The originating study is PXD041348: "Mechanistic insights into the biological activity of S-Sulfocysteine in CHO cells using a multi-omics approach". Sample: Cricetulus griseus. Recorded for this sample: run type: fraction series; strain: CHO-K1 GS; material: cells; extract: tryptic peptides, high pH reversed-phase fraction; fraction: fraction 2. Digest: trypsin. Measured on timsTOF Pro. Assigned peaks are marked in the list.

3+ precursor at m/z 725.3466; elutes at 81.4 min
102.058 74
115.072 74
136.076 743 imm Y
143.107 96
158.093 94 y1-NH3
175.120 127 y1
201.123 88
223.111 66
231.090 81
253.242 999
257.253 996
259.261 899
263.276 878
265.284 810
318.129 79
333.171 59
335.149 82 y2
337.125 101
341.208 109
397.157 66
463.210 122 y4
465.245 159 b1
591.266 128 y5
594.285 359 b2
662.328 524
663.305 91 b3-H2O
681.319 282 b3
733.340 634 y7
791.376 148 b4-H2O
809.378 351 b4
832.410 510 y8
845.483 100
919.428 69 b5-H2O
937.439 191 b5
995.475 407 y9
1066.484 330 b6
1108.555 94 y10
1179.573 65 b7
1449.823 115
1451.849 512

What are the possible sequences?
(+304.21)-C(+57.02)ESQQELYVAAQGAC(+57.02)R
Certainty: 99%
Competing matches: nothing close

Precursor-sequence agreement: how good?
Computed m/z 725.3478, giving -1.7 ppm error.